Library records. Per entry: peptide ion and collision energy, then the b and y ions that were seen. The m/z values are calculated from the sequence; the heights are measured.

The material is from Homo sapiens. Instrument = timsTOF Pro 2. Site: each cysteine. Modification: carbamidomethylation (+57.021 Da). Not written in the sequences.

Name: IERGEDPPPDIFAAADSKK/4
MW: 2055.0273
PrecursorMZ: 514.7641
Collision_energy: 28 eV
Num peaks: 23
275.21 15 y2
345.69 18 y7²⁺
350.67 23 b6²⁺
362.24 13 y3
399.19 27 b7²⁺
419.23 26 y8²⁺
477.27 17 y4
548.30 26 y5
553.76 49 b10²⁺
581.81 52 y11²⁺
585.30 10 b5
619.34 23 y6
630.34 25 y12²⁺
678.86 19 y13²⁺
690.38 27 y7
700.33 100 b6
797.38 33 b7
837.45 21 y8
950.53 2 y9
1065.56 11 y10
1106.51 15 b10
1162.61 13 y11
1219.60 4 b11

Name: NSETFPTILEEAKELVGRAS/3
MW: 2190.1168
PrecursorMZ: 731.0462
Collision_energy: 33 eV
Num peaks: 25
202.08 18 b2
331.12 19 b3
390.21 19 y4
432.17 25 b4
489.28 10 y5
530.29 15 y10²⁺
579.24 17 b5
594.81 16 y11²⁺
602.36 8 y6
651.36 19 y12²⁺
707.90 18 y13²⁺
730.87 15 b13²⁺
731.40 10 y7
758.42 8 y14²⁺
806.95 100 y15²⁺
859.50 20 y8
880.48 42 y16²⁺
890.43 3 b8
930.54 10 y9
931.01 70 y17²⁺
995.53 60 y18²⁺
1039.04 21 y19²⁺
1059.58 7 y10
1188.62 7 y11
1301.71 5 y12

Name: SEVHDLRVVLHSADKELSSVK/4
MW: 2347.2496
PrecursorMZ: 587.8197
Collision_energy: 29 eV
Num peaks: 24
217.08 47 b2
316.15 72 b3
333.21 40 y3
419.21 50 b7²⁺
420.25 56 y4
453.21 11 b4
488.77 63 y9²⁺
518.28 95 b9²⁺
532.29 100 y10²⁺
568.24 80 b5
574.82 75 b10²⁺
643.35 65 b11²⁺
662.37 47 y6
706.89 59 y13²⁺
722.39 47 b13²⁺
779.90 54 b14²⁺
790.47 48 y7
843.95 61 b15²⁺
891.02 28 y16²⁺
905.49 37 y8
976.53 39 y9
1063.56 44 y10
1148.64 21 b10
1200.62 31 y11

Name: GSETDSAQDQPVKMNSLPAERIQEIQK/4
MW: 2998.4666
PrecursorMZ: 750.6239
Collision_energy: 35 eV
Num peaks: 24
274.10 72 b3
275.17 100 y2
375.15 48 b4
490.18 42 b5
577.21 24 b6
606.34 69 y10²⁺
648.25 48 b7
662.88 79 y11²⁺
672.31 86 b13²⁺
706.40 63 y12²⁺
763.42 90 y13²⁺
828.94 72 y14²⁺
914.54 7 y7
942.52 46 y16²⁺
943.43 62 b18²⁺
991.05 34 y17²⁺
1019.39 17 b10
1043.58 54 y8
1112.59 57 y19²⁺
1176.62 48 y20²⁺
1211.67 29 y10
1215.51 39 b12
1255.66 52 y22²⁺
1656.87 14 y14

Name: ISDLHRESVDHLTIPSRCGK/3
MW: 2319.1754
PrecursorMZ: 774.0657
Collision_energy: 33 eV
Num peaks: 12
364.16 33 y3
584.82 68 y10²⁺
645.32 100 b11²⁺
701.86 76 b12²⁺
704.35 81 y6
752.38 31 b13²⁺
808.92 29 b14²⁺
817.43 40 y7
918.48 51 y8
1037.54 44 b9
1104.05 5 y19²⁺
1152.56 26 b10

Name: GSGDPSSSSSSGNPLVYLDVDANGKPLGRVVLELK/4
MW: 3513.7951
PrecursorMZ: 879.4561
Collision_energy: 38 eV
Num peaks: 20
317.11 42 b4
501.19 27 b6
588.23 19 b7
675.26 12 b8
711.94 66 y13²⁺
762.29 64 b9
804.98 42 y15²⁺
849.32 51 b10
854.51 51 y16²⁺
912.02 50 y17²⁺
913.58 61 y8
936.35 98 b11
968.56 100 y18²⁺
993.38 38 b12
1050.10 71 y19²⁺
1099.63 51 y20²⁺
1107.42 33 b13
1204.70 67 y22²⁺
1317.56 37 b15
1416.62 67 b16